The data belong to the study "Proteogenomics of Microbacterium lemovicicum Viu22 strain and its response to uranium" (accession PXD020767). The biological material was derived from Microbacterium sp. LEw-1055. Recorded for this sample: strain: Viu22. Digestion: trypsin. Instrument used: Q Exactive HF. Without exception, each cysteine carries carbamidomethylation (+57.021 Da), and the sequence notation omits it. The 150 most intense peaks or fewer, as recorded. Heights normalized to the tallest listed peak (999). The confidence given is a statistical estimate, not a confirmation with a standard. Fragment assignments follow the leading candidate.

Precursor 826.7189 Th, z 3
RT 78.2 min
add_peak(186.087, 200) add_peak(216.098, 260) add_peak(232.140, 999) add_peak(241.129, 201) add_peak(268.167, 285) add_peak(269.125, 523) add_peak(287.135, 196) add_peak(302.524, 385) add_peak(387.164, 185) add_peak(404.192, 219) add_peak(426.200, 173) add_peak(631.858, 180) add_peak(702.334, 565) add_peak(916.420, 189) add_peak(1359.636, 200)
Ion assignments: [(232.140, "y2"), (702.334, "y6"), (916.420, "y8"), (186.087, "b3"), (287.135, "b4"), (269.125, "b4-H2O"), (216.098, "GGT internal"), (268.167, "PAV internal"), (404.192, "FNAA internal")]
Possible identities:
  AGGTYPAVFNAANEQAVDAFHDGR [60%]
Precursor neutral mass: 2477.135 Da